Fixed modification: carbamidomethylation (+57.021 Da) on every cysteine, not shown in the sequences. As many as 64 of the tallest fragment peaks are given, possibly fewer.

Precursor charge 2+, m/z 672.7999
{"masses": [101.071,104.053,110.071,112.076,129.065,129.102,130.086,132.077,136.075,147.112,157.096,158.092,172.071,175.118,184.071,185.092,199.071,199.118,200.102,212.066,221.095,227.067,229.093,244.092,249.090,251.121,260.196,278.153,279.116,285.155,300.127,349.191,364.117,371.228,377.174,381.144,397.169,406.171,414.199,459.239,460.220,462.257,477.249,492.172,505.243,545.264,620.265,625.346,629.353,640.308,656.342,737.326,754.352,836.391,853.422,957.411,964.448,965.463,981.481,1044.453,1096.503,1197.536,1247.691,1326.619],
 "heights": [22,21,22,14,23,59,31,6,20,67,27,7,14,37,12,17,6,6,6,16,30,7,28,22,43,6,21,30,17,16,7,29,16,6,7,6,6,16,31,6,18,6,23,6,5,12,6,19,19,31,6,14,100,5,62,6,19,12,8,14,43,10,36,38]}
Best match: M[Oxidation]TDQVNYQAMK - 99%
Formula: C55H89N15O20S2
Precursor error: +0.2 ppm
Explained intensity: 59%
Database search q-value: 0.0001
From protein: Multimerin-1 (MMRN1, Q13201)
Position in protein: 324-334
Species: Homo sapiens
Measured neutral mass: 1343.585 Da
Residues the ladder does not order: M1-T2
Labelled peaks: [(101.071, "Imm-Q"), (104.053, "Imm-M"), (129.102, "y1-H2O"), (130.086, "y1-NH3"), (136.075, "Imm-Y"), (147.112, "y1"), (185.092, "b2-CH4SO"), (200.102, "internal-QA"), (221.095, "a2"), (244.092, "internal-DQ"), (249.090, "b2"), (278.153, "y2"), (349.191, "y3"), (364.117, "b3"), (406.171, "internal-NYQ"), (459.239, "y4-H2O"), (460.220, "y4-NH3"), (477.249, "y4"), (492.172, "b4"), (505.243, "internal-QVNY"), (640.308, "y5"), (737.326, "y6-NH3"), (754.352, "y6"), (836.391, "y7-NH3"), (853.422, "y7"), (964.448, "y8-NH3"), (981.481, "y8"), (1096.503, "y9")]

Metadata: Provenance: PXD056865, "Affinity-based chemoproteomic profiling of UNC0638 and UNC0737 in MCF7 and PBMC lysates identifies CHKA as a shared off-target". The sample is from Homo sapiens. Sample conditions: strain: peripheral blood mononuclear cells; material: whole cell lysate; extract: affinity pull-down on immobilised UNC0965 (biotinylated UNC0638). Digested with trypsin. Analysis was carried out on Q Exactive. Charge deconvolution was applied to those fragments whose charge was readable.